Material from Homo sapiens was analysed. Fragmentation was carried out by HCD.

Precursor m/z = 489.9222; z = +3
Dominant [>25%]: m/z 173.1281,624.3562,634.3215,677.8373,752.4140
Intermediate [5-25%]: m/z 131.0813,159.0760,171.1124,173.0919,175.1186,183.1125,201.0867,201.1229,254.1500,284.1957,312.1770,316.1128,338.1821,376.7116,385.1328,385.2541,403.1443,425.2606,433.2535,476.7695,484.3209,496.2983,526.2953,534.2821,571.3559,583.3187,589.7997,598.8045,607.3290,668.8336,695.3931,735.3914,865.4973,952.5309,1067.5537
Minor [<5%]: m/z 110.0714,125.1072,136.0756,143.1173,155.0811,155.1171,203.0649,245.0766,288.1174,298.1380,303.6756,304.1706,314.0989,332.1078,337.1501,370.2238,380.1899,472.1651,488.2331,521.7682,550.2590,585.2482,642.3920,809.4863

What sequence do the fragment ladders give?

The neutral mass is 1466.745 Da for the 3+ precursor at m/z 489.9222.

y series, C-terminal residue first, counted from water plus a proton (19.018):
y1 175.1186: +156.1008 = R
y2 312.1770: +137.0584 = H
y3 425.2606: +113.0836 = L/I
y4 496.2983: +71.0377 = A
y5 624.3562: +128.0579 = Q
y6 695.3931: +71.0369 = A
y7 752.4140: +57.0209 = G
y8 865.4973: +113.0833 = L/I
y9 952.5309: +87.0336 = S
y10 1067.5537: +115.0228 = D
Gap from the last y ion to MH+: 400.20 = a gap, left open

What the steps support is <gap 400.20>DSLGAQALHR; they leave the rest open. L stands for leucine or isoleucine, which have the same mass.

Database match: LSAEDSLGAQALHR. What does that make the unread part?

400.20 = LSAE (calculated 400.196)
The whole peptide comes to 1466.748 Da, against 1466.745 measured.

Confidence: confident, 99%
Fragment assignments:
- y1+, 175.1186
- y2+, 312.1770
- y3+, 425.2606
- y4+, 496.2983
- y5+, 624.3562
- y6+, 695.3931
- y7+, 752.4140
- y7++, 376.7116
- y8+, 865.4973
- y8++, 433.2535
- y9+, 952.5309
- y9++, 476.7695
- y10+, 1067.5537
- y10++, 534.2821
- y11++, 598.8045
- y12++, 634.3215
- y13++, 677.8373
- b2+, 201.1229
- y5-NH3+, 607.3290
- y5-NH3++, 304.1706
- y7-NH3+, 735.3914
- y11-H2O++, 589.7997
- y13-H2O++, 668.8336
- b2-H2O+, 183.1125
- b3-H2O+, 254.1500
- b6-H2O+, 585.2482
- a2+, 173.1281
- int(SA-CO), 131.0813
- int(LG-CO), 143.1173
- int(SA), 159.0760
- int(LG), 171.1124
- int(AE-CO), 173.0919
- int(AE), 201.0867
- int(DS), 203.0649
- int(ED), 245.0766
- int(SAE), 288.1174
- int(EDS-H2O), 314.0989
- int(AED), 316.1128
- int(EDS), 332.1078
- int(SAED), 403.1443
- imm(H), 110.0714